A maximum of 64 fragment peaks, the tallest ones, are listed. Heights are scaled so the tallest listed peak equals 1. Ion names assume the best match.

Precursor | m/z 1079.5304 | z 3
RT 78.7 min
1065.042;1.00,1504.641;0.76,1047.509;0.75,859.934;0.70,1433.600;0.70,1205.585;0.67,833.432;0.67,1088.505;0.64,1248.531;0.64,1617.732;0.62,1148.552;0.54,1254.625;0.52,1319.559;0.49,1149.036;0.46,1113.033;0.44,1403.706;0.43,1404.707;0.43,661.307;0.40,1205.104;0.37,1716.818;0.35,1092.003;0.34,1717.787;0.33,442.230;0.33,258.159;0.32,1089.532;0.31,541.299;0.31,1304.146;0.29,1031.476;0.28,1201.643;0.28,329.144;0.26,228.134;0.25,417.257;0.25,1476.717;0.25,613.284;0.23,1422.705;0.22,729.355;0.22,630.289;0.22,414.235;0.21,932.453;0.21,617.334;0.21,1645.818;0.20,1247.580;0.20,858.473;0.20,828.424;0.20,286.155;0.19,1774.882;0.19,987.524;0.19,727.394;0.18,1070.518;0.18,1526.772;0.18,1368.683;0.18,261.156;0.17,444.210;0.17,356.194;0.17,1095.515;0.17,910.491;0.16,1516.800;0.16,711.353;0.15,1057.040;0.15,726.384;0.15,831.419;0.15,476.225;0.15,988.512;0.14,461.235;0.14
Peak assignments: 1047.51: y18²⁺ | 859.93: y15²⁺ | 833.43: y7 | 1148.55: y20²⁺ | 1254.63: y22²⁺ | 1113.03: y19²⁺ | 1403.71: b12 | 1404.71: b12 13C | 1205.10: y21²⁺ | 1716.82: b15 | 258.16: a2 | 1304.15: y23²⁺ | 329.14: internal-N(deam)NV | 729.36: b6 | 630.29: b5 | 414.24: internal-VVNT | 828.42: b7 | 286.16: b2 | 444.21: internal-VDTQ | 711.35: y12²⁺
Best match: WVDTQVVLAMPYDTPVPGYRN(deam)NVVNTMR
Est. probability: 75%
Next best: WVDTQVVLAMPYDTPVPGYRNN(deam)VVNTMR - 5%; WVDTQVVLAMPYDTPVPGYRNNVVN(deam)TMR - 5%
Too few site-determining ions to place the modification firmly.
Neutral mass: 3235.569 Da

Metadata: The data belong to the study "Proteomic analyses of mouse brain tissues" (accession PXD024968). Species of origin: Mus musculus. The proteins were cleaved with trypsin. Spectra were acquired by HCD fragmentation; the instrument was Q Exactive HF.